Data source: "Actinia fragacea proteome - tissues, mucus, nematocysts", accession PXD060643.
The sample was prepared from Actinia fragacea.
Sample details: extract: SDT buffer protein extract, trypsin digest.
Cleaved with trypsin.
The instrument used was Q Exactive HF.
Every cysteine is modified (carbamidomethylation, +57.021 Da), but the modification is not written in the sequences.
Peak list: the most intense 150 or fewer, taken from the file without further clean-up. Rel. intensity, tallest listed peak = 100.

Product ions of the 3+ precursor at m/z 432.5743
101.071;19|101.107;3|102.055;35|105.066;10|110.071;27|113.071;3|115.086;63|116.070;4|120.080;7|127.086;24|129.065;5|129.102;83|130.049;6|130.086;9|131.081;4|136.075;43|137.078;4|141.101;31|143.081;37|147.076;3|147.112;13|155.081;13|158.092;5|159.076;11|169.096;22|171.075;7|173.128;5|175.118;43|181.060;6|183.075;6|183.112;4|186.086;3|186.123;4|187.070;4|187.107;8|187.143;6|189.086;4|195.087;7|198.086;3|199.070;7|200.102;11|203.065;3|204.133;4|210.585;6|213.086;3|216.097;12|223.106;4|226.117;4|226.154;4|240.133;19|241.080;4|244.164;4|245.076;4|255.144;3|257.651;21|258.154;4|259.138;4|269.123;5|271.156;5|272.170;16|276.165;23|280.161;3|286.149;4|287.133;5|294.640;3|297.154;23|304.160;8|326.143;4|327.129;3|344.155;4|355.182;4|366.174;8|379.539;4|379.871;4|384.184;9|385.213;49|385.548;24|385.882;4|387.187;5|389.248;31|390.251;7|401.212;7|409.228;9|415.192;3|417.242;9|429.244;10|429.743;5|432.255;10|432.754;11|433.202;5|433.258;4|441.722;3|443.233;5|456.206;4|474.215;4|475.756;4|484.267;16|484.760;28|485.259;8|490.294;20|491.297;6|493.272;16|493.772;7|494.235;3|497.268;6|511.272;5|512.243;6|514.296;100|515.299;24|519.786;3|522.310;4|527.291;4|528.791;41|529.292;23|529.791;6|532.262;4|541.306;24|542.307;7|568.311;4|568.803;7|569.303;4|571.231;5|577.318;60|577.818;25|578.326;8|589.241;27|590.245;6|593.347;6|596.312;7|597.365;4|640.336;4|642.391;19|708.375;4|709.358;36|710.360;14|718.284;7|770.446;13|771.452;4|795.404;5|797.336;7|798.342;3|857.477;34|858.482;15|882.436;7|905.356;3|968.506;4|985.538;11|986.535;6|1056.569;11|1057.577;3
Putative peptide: AAPAQSQKPLER
Confidence in the match: confident, 99%
Not ruled out: -
Molecular formula: C55H94N18O18
Calculated monoisotopic mass: 1294.6993 Da
Precursor neutral mass: 1294.701 Da
Peak identities: 175.118 y1, 304.160 y2, 417.242 y3, 514.296 y4, 257.651 y4^2, 642.391 y5, 770.446 y6, 857.477 y7, 429.244 y7^2, 985.538 y8, 493.272 y8^2, 1056.569 y9, 528.791 y9^2, 577.318 y10^2, 385.213 y10^3, 143.081 b2, 240.133 b3, 158.092 y1-NH3, 286.149 y2-H2O, 287.133 y2-NH3, 497.268 y4-NH3, 968.506 y8-NH3, 484.267 y8-H2O^2, 484.760 y8-NH3^2, 519.786 y9-H2O^2, 568.311 y10-H2O^2, 568.803 y10-NH3^2, 115.086 a2, 297.154 int. PAQ, 326.143 int. QSQ-H2O, 344.155 int. QSQ, 384.184 int. PAQS, 415.192 int. AQSQ, 512.243 int. PAQSQ, 640.336 int. PAQSQK, 101.071 imm. Q, 101.107 imm. K, 102.055 imm. E, 258.154 y4^2 13C, 385.548 y10^3 13C, 385.882 y10^3 13C2, 429.743 y7^2 13C, 485.259 y8-NH3^2 13C, 493.772 y8^2 13C, 515.299 y4 13C, 529.292 y9^2 13C, 529.791 y9^2 13C2, 569.303 y10-NH3^2 13C, 577.818 y10^2 13C, 771.452 y6 13C, 858.482 y7 13C, 986.535 y8 13C, 1057.577 y9 13C